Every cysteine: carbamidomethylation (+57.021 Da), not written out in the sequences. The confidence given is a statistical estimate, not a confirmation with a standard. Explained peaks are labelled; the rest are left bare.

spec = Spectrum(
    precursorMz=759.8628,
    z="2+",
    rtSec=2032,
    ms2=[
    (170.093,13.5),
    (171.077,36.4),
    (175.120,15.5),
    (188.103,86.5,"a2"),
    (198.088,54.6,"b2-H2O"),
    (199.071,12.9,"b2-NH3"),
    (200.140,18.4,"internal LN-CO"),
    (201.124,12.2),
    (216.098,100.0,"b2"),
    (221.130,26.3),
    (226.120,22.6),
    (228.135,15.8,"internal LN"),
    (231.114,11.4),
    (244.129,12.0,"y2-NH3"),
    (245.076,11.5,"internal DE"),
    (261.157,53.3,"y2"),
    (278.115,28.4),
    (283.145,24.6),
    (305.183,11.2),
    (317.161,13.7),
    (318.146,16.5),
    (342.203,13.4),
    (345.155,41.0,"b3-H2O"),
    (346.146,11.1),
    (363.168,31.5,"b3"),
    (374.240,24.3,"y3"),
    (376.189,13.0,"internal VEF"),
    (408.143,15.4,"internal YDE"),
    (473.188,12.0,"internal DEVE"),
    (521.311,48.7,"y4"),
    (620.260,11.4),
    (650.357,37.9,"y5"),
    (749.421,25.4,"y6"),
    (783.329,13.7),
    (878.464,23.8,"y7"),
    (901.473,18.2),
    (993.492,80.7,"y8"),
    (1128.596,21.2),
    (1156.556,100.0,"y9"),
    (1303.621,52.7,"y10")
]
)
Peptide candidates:
1) NTFYDEVEFLNK | 99%
Modified residues: none
Chemical formula: C70H99N15O23
Theoretical neutral mass: 1517.7038 Da
Precursor mass error: +4.8 ppm
Explained intensity: 73%
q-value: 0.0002
Residues the ladder does not order: N1-T2, N11-K12

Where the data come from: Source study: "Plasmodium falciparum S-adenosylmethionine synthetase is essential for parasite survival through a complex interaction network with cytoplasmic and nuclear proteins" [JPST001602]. Experimental condition: organism: Plasmodium falciparum; strain: NF54; extract: streptavidin pull-down of biotinylated proteins; method: nanoLC-MS/MS Orbitrap Exploris 480 DDA positive mode. Proteins were digested with trypsin. Acquired with HCD fragmentation.